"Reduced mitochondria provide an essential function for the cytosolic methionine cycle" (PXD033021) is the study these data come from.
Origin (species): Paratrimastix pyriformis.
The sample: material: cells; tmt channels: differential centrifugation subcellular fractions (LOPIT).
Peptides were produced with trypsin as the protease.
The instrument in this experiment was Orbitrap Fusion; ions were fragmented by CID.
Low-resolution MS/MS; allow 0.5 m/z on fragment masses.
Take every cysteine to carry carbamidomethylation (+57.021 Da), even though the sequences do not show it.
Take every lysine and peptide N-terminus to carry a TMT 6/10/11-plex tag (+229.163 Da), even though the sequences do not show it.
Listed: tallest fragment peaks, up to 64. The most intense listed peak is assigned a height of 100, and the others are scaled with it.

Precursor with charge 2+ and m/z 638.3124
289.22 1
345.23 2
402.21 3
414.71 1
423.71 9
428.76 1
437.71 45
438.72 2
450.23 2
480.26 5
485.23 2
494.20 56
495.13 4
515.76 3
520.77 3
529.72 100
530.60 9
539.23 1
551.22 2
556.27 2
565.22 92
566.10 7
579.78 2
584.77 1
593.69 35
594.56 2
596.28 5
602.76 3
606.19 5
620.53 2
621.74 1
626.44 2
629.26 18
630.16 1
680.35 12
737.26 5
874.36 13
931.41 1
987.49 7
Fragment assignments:
- 596.28: y7
- 565.22: b3 +DGY
- 680.35: b4 +D
- 737.26: b5 +G
- 987.49: b7 +HL
- 494.20: b7++
- 529.72: b8++ +A
- 593.69: b10++ +AG
- 437.71: y9++ or b6++
- 874.36: y9 or b6
- 629.26: p-H2O++
- 566.10: b3 13C
Peptide candidates:
#1 DGYDGHLAAGA (prob. 99%)
Modifications: only the fixed ones
Molecular formula: C52[13C]4H83N14[15N]O19
Theoretical neutral mass: 1274.6094 Da
Precursor error: +0.6 ppm
Matched intensity: 84%
Bonds covered: 6 of 10
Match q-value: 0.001
Neutral mass: 1274.610 Da
Specificity: one end was not made by the enzyme